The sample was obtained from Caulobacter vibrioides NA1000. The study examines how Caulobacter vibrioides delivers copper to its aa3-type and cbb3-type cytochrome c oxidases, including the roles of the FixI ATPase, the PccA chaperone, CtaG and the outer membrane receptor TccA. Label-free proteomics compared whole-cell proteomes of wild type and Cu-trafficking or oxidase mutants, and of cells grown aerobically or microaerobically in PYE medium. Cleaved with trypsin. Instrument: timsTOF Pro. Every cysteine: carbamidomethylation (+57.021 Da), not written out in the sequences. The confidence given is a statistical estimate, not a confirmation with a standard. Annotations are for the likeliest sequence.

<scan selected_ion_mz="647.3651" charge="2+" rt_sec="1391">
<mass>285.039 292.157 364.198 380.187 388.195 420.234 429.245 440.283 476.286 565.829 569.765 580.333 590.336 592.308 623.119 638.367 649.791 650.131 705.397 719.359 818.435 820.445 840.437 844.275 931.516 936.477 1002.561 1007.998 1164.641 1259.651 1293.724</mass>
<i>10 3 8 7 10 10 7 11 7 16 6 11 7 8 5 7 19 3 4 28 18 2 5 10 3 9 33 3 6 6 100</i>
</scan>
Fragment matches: 719.36 y7+; 818.44 y8+ +V; 931.52 y9+ +L; 1002.56 y10+ +A; 565.83 y11++ +K; 476.29 b4+; 638.37 p-H2O++
Assignment: YKALVETGAVSR
Match probability: 99%
Runners-up: nothing close
Modified residues: none
Molecular formula: C57H96N16O18
Monoisotopic mass: 1292.7089 Da
Matched intensity: 30%
Bond coverage: 5 of 11
Organism: Caulobacter vibrioides
Observed mass: 1292.716 Da
Order not fixed by the main ion series: E6-R12